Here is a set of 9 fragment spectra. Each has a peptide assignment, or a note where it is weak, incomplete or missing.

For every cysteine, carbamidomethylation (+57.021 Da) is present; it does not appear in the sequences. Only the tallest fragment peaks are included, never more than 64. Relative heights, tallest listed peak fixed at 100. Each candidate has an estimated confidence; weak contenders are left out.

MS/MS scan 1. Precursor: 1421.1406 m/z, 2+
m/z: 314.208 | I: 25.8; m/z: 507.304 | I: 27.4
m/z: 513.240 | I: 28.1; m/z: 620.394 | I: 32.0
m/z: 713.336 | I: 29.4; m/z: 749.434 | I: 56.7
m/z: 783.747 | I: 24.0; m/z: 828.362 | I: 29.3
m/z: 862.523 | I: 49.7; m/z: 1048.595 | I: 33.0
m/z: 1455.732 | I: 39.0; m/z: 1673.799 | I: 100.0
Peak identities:
507.304 y4
620.394 y5 +L
749.434 y6 +E
862.523 y7 +I
1048.595 y8 +W
1455.732 y11 +EDY
1673.799 y13 +SM
513.240 b5-H3PO4
713.336 b7-H3PO4
828.362 b8-H3PO4
Peptide: S(+79.97)ISQDSLDELSMEDYWIELENIK(+4.03) - doubtful, 35%; or SIS(+79.97)QDSLDELSMEDYWIELENIK(+4.03) - doubtful, 35%; or SISQDS(+79.97)LDELSMEDYWIELENIK(+4.03) - doubtful, 15%
These differ only in where the modification sits.

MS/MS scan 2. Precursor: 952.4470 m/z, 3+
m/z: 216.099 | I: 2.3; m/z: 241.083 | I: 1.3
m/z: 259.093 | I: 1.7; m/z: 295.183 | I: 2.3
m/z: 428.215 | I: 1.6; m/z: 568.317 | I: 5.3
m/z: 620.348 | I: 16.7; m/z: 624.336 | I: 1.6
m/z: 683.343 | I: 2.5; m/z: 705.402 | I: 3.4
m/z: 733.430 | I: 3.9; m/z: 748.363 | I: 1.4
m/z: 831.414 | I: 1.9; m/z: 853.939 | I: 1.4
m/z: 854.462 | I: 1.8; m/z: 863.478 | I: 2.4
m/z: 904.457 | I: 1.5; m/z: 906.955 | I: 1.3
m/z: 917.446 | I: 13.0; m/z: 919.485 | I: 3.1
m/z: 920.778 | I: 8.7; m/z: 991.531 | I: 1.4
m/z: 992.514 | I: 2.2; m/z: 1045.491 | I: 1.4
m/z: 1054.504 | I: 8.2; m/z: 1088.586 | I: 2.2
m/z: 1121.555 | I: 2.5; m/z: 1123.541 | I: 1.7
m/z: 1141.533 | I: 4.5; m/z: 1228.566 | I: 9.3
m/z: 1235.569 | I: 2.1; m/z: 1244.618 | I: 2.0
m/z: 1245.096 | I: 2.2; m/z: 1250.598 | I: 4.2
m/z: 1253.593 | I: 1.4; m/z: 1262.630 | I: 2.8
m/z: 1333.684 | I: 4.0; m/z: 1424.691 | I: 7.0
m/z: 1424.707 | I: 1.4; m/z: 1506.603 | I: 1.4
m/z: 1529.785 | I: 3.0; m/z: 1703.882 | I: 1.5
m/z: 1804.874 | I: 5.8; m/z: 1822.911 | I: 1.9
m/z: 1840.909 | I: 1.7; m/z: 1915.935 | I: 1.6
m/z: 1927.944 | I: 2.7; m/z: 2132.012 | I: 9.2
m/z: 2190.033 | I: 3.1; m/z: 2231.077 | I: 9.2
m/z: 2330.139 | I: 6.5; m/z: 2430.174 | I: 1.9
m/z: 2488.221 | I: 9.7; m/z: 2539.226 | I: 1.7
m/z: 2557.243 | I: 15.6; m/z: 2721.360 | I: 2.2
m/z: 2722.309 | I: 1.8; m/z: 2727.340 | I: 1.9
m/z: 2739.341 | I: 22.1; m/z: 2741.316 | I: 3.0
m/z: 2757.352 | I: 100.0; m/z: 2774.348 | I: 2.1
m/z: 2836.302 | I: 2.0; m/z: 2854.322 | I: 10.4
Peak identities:
568.317 y5
683.343 y6 +D
917.446 y8 +SF
1054.504 y9 +H
1141.533 y10 +S
1228.566 y11 +S
1424.691 y13 +PV
748.363 y14 2+ +A
1915.935 y17 +R(+6.02)EE
2132.012 y19 +SE
2231.077 y20 +V
2330.139 y21 +V
2488.221 y23 +GT
1244.618 y23 2+
2557.243 y24-H2O
428.215 b5-H3PO4
1262.630 b12-H3PO4
1333.684 b13-H3PO4
1529.785 b15-H3PO4
1840.909 b18-H3PO4
1927.944 b19-H3PO4
2190.033 b21-H3PO4
Peptide: S(+79.97)LSGTVVSER(+6.02)EEAPVSSHSFDSSNVR(+6.02) - leaning, 65%; or SLS(+79.97)GTVVSER(+6.02)EEAPVSSHSFDSSNVR(+6.02) - doubtful, 30%
These differ only in where the modification sits.

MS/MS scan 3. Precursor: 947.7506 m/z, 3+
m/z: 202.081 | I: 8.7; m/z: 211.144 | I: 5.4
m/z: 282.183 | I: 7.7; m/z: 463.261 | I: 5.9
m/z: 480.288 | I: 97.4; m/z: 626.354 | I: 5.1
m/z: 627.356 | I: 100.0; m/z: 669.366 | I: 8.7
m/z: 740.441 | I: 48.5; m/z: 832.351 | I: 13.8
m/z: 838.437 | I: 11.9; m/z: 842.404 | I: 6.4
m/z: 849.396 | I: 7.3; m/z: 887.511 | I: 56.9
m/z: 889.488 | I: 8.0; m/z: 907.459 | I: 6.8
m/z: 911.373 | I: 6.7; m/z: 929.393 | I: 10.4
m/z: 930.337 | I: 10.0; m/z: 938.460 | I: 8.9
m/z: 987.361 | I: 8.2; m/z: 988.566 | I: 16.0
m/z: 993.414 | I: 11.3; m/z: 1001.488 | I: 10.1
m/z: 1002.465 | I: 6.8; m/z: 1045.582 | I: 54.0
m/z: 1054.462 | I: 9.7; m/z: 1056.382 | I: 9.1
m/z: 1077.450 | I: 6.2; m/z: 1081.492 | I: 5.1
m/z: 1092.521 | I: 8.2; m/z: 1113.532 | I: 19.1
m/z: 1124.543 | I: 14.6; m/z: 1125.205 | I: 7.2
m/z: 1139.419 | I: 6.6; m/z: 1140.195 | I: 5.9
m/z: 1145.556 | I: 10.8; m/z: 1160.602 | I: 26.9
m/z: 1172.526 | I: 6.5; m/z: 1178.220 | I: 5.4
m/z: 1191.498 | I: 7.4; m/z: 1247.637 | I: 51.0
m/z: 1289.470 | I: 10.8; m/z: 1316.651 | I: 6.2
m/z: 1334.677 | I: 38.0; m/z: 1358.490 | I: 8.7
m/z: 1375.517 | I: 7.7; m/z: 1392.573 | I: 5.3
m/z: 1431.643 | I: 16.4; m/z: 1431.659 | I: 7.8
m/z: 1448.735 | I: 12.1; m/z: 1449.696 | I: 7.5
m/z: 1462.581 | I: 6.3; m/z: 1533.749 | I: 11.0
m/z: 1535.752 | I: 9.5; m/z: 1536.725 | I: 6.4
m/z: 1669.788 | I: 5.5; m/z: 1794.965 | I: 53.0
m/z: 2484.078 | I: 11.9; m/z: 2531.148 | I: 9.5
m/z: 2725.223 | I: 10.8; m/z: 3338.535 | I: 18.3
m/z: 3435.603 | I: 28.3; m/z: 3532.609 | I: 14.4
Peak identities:
282.183 y2 +TR(+6.02)
480.288 y4 +PT
627.356 y5 +F
740.441 y6 +I
887.511 y7 +F
988.566 y8 +T
1045.582 y9 +G
1160.602 y10 +D
1247.637 y11 +S
1334.677 y12 +S
1448.735 y13 +N
1535.752 y14 +S
463.261 y4-NH3
1316.651 y12-H2O
930.337 b8-NH3
987.361 b9-NH3
1289.470 b12-NH3
1375.517 b13-H2O
202.081 int NS
Peptide: QGS(+79.97)R(+6.02)ESTDGSTNSNSSDGTFIFPTTR(+6.02) - tentative, 40%; or QGSR(+6.02)ES(+79.97)TDGSTNSNSSDGTFIFPTTR(+6.02) - tentative, 40%; or QGSR(+6.02)EST(+79.97)DGSTNSNSSDGTFIFPTTR(+6.02) - doubtful, 15%
These differ only in where the modification sits.

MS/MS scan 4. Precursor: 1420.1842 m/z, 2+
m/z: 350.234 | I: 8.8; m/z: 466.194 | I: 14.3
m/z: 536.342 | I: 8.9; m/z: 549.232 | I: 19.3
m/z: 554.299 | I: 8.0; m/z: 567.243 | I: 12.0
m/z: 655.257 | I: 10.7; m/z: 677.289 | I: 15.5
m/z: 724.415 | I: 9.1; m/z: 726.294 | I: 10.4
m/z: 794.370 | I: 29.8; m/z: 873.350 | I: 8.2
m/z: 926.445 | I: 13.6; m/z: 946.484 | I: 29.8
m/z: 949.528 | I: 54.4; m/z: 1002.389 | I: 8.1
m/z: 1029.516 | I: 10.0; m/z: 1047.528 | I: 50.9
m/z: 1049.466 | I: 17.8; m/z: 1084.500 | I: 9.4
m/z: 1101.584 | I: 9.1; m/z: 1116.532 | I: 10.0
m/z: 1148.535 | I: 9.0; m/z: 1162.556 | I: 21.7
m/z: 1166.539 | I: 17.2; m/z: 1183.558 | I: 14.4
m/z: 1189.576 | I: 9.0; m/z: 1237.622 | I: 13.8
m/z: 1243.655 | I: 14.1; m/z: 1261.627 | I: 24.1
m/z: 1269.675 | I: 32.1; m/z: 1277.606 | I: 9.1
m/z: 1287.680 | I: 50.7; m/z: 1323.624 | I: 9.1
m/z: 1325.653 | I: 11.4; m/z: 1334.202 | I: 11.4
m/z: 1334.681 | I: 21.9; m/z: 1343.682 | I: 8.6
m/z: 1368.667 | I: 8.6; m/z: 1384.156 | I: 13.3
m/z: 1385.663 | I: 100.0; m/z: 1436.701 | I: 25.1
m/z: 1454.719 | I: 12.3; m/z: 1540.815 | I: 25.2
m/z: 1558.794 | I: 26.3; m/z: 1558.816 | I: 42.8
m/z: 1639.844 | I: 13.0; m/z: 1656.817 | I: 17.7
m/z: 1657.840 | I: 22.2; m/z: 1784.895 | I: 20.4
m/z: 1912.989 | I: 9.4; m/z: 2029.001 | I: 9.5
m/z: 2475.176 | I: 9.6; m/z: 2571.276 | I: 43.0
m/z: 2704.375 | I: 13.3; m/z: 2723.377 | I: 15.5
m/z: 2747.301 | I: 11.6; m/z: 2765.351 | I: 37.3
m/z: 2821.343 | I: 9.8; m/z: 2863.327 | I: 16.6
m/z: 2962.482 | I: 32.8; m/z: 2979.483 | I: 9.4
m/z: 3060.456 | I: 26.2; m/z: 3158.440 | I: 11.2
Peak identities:
350.234 y3 +QAK(+4.03)
536.342 y5 +SV
724.415 y7 +ST
949.528 y9 +PQ
1116.532 y10 +S(+79.97)
1385.663 y13 +PAT
1656.817 y16 +GTL
2029.001 y20
1084.500 b11
1183.558 b12 +V
1454.719 b15 +GTL
1287.680 y13-H3PO4
466.194 b5-NH3
567.243 b6-NH3
794.370 b8-NH3
1166.539 b12-NH3
1323.624 b14-H2O
1436.701 b15-H2O
Peptide: QEGPATQVDSAVGTLPATS(+79.97)PQSTSVQAK(+4.03) - fairly confident, 90%

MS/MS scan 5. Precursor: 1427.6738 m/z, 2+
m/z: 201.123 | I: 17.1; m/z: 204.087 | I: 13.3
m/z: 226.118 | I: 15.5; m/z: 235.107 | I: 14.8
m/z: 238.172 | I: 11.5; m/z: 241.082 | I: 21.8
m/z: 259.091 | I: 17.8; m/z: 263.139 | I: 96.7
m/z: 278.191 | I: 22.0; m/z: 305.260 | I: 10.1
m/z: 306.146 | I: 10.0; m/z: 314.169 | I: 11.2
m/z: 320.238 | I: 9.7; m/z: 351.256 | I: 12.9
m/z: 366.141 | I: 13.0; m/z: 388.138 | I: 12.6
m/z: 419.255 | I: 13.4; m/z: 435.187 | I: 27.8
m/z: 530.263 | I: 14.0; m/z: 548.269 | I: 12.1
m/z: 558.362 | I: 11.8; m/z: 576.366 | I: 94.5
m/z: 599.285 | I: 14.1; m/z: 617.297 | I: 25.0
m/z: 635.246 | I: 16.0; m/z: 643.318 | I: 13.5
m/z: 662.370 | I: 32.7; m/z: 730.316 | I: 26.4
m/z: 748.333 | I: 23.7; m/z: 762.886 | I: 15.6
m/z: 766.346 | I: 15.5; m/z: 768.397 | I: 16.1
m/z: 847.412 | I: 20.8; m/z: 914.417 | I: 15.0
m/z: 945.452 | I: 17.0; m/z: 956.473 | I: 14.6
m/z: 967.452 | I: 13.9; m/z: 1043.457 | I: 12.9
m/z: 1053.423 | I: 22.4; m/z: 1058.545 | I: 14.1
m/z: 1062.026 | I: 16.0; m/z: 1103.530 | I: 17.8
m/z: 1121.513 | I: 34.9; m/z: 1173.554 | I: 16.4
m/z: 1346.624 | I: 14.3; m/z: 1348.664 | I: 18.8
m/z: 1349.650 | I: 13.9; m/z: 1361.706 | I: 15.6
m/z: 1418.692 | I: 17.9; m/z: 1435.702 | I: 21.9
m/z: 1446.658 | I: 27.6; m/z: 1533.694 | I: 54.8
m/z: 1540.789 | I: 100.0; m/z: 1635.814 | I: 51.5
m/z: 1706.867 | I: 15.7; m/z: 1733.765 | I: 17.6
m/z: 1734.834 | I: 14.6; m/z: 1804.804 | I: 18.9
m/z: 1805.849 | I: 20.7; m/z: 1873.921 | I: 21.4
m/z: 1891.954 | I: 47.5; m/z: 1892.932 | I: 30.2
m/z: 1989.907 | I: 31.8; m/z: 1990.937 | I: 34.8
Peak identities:
238.172 y2 +SK(+4.03)
351.256 y3 +L
576.366 y5 +PQ
945.452 y8 +TTS(+79.97)
1058.545 y9 +I
1173.554 y10 +D
1446.658 y13 +GSE
1533.694 y14 +S
1989.907 y19
235.107 b2 +SF
306.146 b3 +A
435.187 b4 +E
548.269 b5 +L
766.346 b7 +SM
1121.513 b11
558.362 y5-H2O
1348.664 y13-H3PO4
1435.702 y14-H3PO4
1635.814 y16-H3PO4
1706.867 y17-H3PO4
1891.954 y19-H3PO4
530.263 b5-H2O
617.297 b6-H2O
748.333 b7-H2O
847.412 b8-H2O
1103.530 b11-H2O
1418.692 prec-H2O 2+
201.123 int LS
226.118 int PQ
314.169 int AEL
Peptide: SFAELSMVGQASISGSEDITTS(+79.97)PQLSK(+4.03) - fairly confident, 85%; or SFAELSMVGQASISGSEDITT(+79.97)SPQLSK(+4.03) - doubtful, 5%; or SFAELSMVGQASISGSEDIT(+79.97)TSPQLSK(+4.03) - doubtful, 5%
These differ only in where the modification sits.

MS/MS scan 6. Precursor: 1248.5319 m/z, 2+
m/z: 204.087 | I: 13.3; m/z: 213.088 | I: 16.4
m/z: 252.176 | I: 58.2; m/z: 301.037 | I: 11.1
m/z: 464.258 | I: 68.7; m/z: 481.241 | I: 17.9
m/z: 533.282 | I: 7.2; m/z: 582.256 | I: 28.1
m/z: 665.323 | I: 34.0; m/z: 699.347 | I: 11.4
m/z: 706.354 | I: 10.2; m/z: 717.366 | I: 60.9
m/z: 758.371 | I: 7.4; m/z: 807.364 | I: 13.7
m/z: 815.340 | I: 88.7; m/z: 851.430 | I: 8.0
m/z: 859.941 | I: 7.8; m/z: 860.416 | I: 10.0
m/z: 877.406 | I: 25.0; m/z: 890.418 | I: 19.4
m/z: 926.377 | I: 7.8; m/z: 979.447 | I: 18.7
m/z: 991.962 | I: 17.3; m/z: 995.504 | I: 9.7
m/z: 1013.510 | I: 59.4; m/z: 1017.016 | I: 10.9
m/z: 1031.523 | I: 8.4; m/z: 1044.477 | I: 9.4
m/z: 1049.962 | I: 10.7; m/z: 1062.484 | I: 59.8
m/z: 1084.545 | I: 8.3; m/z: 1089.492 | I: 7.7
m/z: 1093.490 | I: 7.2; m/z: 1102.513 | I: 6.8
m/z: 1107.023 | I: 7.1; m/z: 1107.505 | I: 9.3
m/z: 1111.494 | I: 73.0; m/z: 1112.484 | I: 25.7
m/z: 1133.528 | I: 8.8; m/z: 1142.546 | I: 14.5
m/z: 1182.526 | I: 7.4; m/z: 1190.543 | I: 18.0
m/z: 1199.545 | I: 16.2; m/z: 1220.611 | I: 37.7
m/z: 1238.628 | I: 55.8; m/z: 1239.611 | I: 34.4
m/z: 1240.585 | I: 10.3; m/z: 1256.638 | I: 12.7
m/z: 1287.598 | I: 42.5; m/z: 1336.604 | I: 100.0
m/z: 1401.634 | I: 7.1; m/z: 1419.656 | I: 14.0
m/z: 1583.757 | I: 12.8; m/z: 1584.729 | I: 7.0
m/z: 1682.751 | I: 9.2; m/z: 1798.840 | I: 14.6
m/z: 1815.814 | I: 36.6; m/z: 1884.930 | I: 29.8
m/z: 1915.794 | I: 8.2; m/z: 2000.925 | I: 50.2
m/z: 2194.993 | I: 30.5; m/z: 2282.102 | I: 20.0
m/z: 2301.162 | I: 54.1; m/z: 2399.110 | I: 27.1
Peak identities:
252.176 y2 +AR(+6.02)
464.258 y4 +PD
815.340 y7 +PSS(+79.97)
1111.494 y10 +PAQ
1182.526 y11 +A
1336.604 y13 +PG
1049.962 y21 2+
582.256 b7
807.364 b10 +PGA
979.447 b12 +TA
533.282 y5-H3PO4
717.366 y7-H3PO4
926.377 y8-NH3
1013.510 y10-H3PO4
1093.490 y10-H2O
1084.545 y11-H3PO4
1238.628 y13-H3PO4
2000.925 y21-H3PO4
1062.484 b13-H3PO4
1287.598 b16-H3PO4
1583.757 b19-H3PO4
1199.545 prec-H3PO4 2+
213.088 int PD
481.241 int PAQPS
Peptide: GGAPDPSPGATAT(+79.97)PGAPAQPSS(+79.97)PDAR(+6.02) - fairly confident, 85%; or GGAPDPSPGATAT(+79.97)PGAPAQPS(+79.97)SPDAR(+6.02) - doubtful, 5%
These differ only in where the modification sits.

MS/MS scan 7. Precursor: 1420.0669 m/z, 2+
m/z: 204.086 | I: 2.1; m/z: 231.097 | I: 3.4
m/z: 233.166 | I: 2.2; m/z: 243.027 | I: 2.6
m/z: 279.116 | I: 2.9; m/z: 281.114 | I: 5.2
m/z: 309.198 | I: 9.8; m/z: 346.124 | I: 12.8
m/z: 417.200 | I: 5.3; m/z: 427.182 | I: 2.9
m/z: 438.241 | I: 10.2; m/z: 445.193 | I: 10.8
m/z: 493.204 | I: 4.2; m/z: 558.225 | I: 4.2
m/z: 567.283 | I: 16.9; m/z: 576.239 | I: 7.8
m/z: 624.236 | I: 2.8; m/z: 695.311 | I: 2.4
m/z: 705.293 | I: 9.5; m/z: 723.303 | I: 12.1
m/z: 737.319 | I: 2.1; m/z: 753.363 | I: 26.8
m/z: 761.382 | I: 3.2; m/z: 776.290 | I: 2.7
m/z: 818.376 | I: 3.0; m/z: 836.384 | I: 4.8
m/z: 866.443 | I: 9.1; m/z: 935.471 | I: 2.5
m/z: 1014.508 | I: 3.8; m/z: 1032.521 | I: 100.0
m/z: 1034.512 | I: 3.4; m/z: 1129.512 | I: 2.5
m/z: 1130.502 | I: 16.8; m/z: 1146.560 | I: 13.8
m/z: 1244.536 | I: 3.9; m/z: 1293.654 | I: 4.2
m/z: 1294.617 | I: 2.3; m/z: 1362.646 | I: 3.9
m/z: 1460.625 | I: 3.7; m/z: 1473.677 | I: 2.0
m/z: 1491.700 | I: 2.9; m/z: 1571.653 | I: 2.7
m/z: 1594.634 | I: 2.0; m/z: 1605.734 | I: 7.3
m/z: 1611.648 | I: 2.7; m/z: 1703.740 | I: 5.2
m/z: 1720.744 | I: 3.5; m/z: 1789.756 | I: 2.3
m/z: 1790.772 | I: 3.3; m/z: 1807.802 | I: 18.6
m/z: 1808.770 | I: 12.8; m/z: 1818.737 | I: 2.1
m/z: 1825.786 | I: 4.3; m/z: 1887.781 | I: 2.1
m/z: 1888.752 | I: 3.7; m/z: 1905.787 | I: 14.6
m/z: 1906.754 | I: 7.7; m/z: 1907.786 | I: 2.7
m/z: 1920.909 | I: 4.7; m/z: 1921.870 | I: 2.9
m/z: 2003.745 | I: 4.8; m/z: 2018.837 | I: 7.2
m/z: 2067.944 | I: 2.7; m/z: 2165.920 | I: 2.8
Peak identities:
309.198 y2 +QR(+6.02)
438.241 y3 +E
567.283 y4 +E
753.363 y5 +W
866.443 y6 +L
1130.502 y8 +PS(+79.97)
1244.536 y9 +N
2003.745 y15
231.097 b2 +TE
346.124 b3 +D
445.193 b4 +V
576.239 b5 +M
723.303 b6 +F
836.384 b7 +I
935.471 y7-H3PO4
1032.521 y8-H3PO4
1146.560 y9-H3PO4
1460.625 y11-H3PO4
1703.740 y13-H3PO4
1818.737 y14-H3PO4
1905.787 y15-H3PO4
2018.837 y16-H3PO4
2165.920 y17-H3PO4
427.182 b4-H2O
558.225 b5-H2O
705.293 b6-H2O
818.376 b7-H2O
1611.648 b14-H3PO4
417.200 a4
695.311 a6
279.116 int MF
Peptide: TEDVMFISDNES(+79.97)FNPS(+79.97)LWEEQR(+6.02) - confident, 98%

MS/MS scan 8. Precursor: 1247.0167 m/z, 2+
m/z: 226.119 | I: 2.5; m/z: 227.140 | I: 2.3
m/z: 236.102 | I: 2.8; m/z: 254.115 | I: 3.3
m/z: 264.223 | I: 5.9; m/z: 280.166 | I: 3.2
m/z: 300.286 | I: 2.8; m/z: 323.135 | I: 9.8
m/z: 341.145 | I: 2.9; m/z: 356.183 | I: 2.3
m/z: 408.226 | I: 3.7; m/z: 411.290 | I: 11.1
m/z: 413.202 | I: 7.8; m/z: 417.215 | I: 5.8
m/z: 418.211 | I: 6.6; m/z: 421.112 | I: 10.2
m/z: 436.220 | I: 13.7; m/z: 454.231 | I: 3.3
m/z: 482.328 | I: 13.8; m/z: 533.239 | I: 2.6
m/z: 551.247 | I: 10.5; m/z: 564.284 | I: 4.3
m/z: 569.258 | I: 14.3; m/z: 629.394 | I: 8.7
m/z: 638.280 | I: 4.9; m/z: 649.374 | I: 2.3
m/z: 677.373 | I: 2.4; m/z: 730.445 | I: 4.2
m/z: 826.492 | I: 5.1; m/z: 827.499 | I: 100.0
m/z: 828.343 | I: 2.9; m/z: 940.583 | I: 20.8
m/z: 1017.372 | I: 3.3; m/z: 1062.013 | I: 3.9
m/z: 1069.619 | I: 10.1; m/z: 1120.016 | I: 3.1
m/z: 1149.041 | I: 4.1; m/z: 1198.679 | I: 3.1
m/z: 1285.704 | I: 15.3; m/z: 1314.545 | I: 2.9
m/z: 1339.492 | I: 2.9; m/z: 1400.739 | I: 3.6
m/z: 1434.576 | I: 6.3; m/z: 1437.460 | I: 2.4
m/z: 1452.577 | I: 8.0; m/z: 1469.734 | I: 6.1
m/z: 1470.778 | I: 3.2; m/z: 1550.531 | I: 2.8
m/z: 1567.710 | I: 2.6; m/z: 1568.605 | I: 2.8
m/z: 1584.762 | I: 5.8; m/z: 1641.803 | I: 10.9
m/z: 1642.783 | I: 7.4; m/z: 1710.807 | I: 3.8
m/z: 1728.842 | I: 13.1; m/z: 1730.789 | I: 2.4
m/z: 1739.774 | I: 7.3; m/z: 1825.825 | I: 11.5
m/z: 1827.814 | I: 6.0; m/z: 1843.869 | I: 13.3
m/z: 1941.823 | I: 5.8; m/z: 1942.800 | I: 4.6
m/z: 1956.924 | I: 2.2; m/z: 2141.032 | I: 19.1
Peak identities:
264.223 y2 +LK(+4.03)
411.290 y3 +F
482.328 y4 +A
629.394 y5 +F
730.445 y6 +T
827.499 y7 +P
940.583 y8 +L
1069.619 y9 +E
1198.679 y10 +E
1285.704 y11 +S
1400.739 y12 +D
1567.710 y13 +S(+79.97)
1739.774 y15 +GD
1941.823 y17 +DS
1120.016 y20 2+ +PSL
1469.734 y13-H3PO4
1584.762 y14-H3PO4
1641.803 y15-H3PO4
1728.842 y16-H3PO4
1843.869 y17-H3PO4
1956.924 y18-H3PO4
2141.032 y20-H3PO4
254.115 b3-H3PO4
341.145 b4-H3PO4
421.112 b4-H2O
454.231 b5-H3PO4
569.258 b6-H3PO4
828.343 b9-H3PO4
413.202 int PSLD
417.215 int PTFA
564.284 int PTFAF
Peptide: SS(+79.97)PSLDSGDS(+79.97)DSEELPTFAFLK(+4.03) - fairly confident, 85%; or S(+79.97)SPSLDSGDS(+79.97)DSEELPTFAFLK(+4.03) - doubtful, 10%
These differ only in where the modification sits.

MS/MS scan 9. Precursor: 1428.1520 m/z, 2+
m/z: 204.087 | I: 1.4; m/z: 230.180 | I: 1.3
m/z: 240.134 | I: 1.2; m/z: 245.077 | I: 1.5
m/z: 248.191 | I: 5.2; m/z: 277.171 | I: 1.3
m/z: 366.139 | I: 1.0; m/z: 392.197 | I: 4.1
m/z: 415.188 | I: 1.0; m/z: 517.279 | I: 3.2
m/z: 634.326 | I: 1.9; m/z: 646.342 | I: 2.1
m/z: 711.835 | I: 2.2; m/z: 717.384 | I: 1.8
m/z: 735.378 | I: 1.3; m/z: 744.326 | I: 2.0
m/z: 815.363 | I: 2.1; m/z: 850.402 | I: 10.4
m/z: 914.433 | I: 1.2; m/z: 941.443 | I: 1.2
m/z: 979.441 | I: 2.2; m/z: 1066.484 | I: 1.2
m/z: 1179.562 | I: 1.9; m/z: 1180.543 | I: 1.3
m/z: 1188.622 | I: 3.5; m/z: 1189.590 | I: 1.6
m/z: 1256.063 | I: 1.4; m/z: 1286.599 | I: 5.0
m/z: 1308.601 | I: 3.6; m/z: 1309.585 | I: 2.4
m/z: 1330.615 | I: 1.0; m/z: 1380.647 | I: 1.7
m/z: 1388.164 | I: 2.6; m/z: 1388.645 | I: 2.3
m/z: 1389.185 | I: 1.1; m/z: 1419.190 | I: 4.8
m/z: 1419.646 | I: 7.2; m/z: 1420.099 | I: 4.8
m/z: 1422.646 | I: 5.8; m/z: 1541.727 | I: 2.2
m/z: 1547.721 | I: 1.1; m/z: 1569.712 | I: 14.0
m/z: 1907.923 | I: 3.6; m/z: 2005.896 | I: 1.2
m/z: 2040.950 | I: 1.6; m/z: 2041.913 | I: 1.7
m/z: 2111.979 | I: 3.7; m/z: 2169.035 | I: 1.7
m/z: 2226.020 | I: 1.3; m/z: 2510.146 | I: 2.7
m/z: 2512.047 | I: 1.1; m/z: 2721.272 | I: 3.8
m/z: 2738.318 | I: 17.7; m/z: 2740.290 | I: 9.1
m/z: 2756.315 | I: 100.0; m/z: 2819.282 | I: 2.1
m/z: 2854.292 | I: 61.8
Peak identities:
248.191 y2 +PK(+4.03)
415.188 y3 +S(+79.97)
744.326 y7
815.363 y8 +A
914.433 y9 +V
1286.599 y13
1547.721 y15 +NF
2005.896 y19
277.171 b2 +R(+6.02)N
392.197 b3 +D
634.326 b5 +EI
735.378 b6 +T
850.402 b7 +D
979.441 b8 +E
1066.484 b9 +S
1179.562 b10 +L
1308.601 b11 +E
1422.646 b12 +N
1569.712 b13 +F
2040.950 b18
2111.979 b19 +A
2169.035 b20 +G
2226.020 b21 +G
230.180 y2-H2O
646.342 y7-H3PO4
717.384 y8-H3PO4
1188.622 y13-H3PO4
1907.923 y19-H3PO4
2510.146 b24-H3PO4
1541.727 a13
1419.646 prec-NH3 2+
Peptide: R(+6.02)NDEITDESLENFPSSTVAGGSQS(+79.97)PK(+4.03) - confident, 98%

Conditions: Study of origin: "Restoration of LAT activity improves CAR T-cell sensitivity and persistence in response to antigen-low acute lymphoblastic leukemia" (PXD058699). Species sampled: Homo sapiens. Protease: trypsin. Run on Q Exactive HF-X. Peaks come from MaxQuant's processed lists, in which most multiply charged fragments are given as 1+.